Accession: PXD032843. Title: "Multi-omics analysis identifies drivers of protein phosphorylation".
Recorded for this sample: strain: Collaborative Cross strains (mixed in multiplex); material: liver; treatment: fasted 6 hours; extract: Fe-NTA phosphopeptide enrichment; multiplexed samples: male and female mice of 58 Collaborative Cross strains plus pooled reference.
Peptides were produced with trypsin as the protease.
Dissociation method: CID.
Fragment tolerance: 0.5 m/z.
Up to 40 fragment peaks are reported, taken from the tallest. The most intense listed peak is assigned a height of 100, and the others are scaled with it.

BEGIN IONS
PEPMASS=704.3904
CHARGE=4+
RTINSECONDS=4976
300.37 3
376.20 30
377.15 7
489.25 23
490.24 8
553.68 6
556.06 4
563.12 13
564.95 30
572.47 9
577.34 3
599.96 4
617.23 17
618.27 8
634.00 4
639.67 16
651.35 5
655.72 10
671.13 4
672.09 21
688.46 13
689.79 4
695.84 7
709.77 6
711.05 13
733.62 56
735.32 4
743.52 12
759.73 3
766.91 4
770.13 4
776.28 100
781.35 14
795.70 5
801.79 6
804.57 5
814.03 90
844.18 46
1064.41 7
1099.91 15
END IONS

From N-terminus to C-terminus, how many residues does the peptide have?
Number of residues: 19.

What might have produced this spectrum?
(+229.16)-K(+229.16)REEAAPPT(+79.97)PAPDDLAQLK(+229.16) (confident)

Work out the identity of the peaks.
ion	m/z
y1	376.20
y1 M+1	377.15
y2	489.25
y2 M+1	490.24
y8²⁺	564.95
b6²⁺	572.47
y3	617.23
y3 M+1	618.27
b14-H3PO4³⁺ or y10-H2O²⁺	639.67
b14³⁺	672.09
y4	688.46
b9-H3PO4²⁺	711.05
b16³⁺	733.62
b2	743.52
b17³⁺	776.28
b18-H3PO4³⁺	781.35
b18³⁺	814.03
b11²⁺	844.18
b16²⁺	1099.91

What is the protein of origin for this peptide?
Protein LYRIC (Mtdh, Q80WJ7), residues 88 to 106.

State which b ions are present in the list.
b2, b6, b11, b14, b16, b17 and b18.

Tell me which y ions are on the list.
y1, y2, y3, y4 and y8.

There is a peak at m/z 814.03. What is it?
m/z 814.03 is assigned as b18³⁺, that is, the first 18 residues (KREEAAPPTPAPDDLAQL), charge 3+.